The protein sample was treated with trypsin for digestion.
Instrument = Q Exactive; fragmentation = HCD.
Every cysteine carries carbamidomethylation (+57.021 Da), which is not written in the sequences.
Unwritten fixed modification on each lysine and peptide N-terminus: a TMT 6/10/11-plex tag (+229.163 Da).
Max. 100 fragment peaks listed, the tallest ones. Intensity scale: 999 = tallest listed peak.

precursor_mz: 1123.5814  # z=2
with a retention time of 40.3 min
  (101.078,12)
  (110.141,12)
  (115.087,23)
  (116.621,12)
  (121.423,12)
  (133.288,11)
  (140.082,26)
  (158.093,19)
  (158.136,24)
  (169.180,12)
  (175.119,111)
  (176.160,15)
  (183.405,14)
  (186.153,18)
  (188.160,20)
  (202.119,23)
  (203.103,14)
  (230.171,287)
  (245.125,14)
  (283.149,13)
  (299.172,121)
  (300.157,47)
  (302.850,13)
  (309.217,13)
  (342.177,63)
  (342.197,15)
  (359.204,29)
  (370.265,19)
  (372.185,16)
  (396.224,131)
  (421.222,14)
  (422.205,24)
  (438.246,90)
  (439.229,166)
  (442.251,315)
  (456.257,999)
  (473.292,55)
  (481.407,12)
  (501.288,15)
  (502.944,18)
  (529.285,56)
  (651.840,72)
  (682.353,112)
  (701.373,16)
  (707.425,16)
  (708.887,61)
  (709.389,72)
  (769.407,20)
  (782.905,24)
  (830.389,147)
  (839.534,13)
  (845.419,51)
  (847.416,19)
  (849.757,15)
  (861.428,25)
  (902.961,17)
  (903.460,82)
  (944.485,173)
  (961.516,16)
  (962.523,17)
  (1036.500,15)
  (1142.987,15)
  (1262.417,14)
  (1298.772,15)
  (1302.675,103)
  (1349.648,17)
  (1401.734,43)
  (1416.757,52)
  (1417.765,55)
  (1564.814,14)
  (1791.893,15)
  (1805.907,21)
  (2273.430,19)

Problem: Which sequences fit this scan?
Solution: PDSWDKDVYPEPPSR
Probability: 99%

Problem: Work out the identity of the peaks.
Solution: y1 (175.119), y3 (359.204), y4 (456.257), y6 (682.353), y7 (845.419), y8 (944.485), y10 (1416.757), y10++ (708.887), y13++ (902.961), b2 (442.251), b3 (529.285), b5 (830.389), b7 (1302.675), b7++ (651.840), b8 (1401.734), b8++ (701.373), b9 (1564.814), b9++ (782.905), y1-NH3 (158.093), y2-NH3 (245.125), y3-NH3 (342.177), y4-H2O (438.246), y4-NH3 (439.229), a3 (501.288), internal DK (473.292), tag ion (230.171), y10++ isotope (709.389), y10 isotope (1417.765)

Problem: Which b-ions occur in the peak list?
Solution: b2, b3, b5, b7, b8 and b9.